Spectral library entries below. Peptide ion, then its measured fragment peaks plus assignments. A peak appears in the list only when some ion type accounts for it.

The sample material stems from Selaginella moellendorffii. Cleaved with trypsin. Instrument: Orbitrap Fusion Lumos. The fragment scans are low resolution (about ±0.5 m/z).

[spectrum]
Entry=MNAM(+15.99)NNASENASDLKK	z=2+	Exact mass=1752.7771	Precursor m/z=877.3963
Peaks
[661.62,20] y6
[746.45,49] b7-NH3
[755.12,100] y14^2
[775.49,72] y7
[776.52,26] y7 M+1
[991.66,74] y9
[992.71,30] y9 M+1
[1062.84,32] y10
[1164.71,26] b11
[1251.75,61] b12
[1252.80,36] b12 M+1
[1437.91,28] y13
Confidence: fairly high, 95%

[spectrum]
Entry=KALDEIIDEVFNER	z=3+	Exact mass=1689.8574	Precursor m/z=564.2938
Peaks
[304.26,10] y2
[392.49,13] b7^2
[418.32,45] y3
[419.34,10] y3 M+1
[450.11,27] b8^2
[454.80,15] y7^2
[511.47,29] y8^2
[514.55,93] b9^2
[555.14,100] b10-H2O^2
[637.59,67] b11^2
[664.46,31] y5
[665.50,15] y5 M+1
[670.56,37] b6
[671.56,12] b6 M+1
[694.61,13] b12^2
[759.04,16] b13^2
[793.59,18] y6
[908.65,33] y7
[909.63,12] y7 M+1
[1027.81,67] b9
[1028.83,35] b9 M+1
Confidence: high, 99%

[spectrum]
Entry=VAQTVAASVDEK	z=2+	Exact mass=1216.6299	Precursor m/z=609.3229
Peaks
[481.39,18] b5-H2O
[499.34,17] b5
[500.33,4] b5 M+1
[524.61,23] y10^2
[552.44,9] b6-H2O
[577.52,20] y5
[578.68,8] y5 M+1
[600.23,100] parent-H2O^2
[641.45,6] b7
[648.47,14] y6
[710.57,5] b8-H2O
[719.49,60] y7
[720.63,15] y7 M+1
[818.68,8] y8
Confidence: high, 99%

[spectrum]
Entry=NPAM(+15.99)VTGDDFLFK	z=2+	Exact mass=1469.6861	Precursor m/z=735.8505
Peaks
[407.47,5] y3
[413.23,6] b4-NH3
[430.33,16] b4
[511.45,10] b5-H2O
[512.40,13] b5-NH3
[529.33,19] b5
[530.40,4] b5 M+1
[554.46,13] y4
[630.44,40] b6
[631.48,5] b6 M+1
[669.40,10] y5 or b7-H2O
[679.14,72] y12^2
[726.89,51] parent-H2O^2
[784.58,10] y6
[802.52,5] b8
[841.59,46] y7
[842.72,17] y7 M+1
[900.41,5] b9-NH3
[917.62,10] b9
[942.66,100] y8
[943.67,40] y8 M+1
[1041.70,60] y9
[1042.66,28] y9 M+1
[1188.80,64] y10
[1189.77,28] y10 M+1
Confidence: high, 99%

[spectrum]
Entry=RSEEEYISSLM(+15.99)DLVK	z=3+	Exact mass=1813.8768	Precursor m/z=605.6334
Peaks
[498.09,32] b8^2
[511.64,11] y9^2
[621.47,27] y5
[622.66,9] y5 M+1
[631.45,18] b5
[734.59,20] y6
[785.42,32] b13^2
[794.51,75] b6
[795.50,35] b6 M+1
[821.56,50] y7
[822.72,23] y7 M+1
[835.23,100] b14^2
[908.66,88] y8
[909.64,31] y8 M+1
[994.68,9] b8
Confidence: high, 99%

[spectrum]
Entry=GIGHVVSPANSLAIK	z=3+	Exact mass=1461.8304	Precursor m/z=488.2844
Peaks
[347.28,9] b4-H2O
[374.26,12] b8^2
[400.93,10] b9-H2O^2
[407.54,100] y8^2
[409.96,52] b9^2
[444.50,7] y4
[451.08,28] y9^2
[466.95,15] b10^2
[501.41,8] b11-H2O^2
[531.52,11] y5
[563.45,14] b6
[564.43,5] b6 M+1
[602.62,10] b13^2
[645.51,49] y6
[650.51,50] b7
[651.45,19] b7 M+1
[659.12,13] b14^2
[716.55,12] y7
[717.55,6] y7 M+1
[813.67,14] y8
[814.69,8] y8 M+1
[818.65,5] b9
[900.69,3] y9
Confidence: high, 99%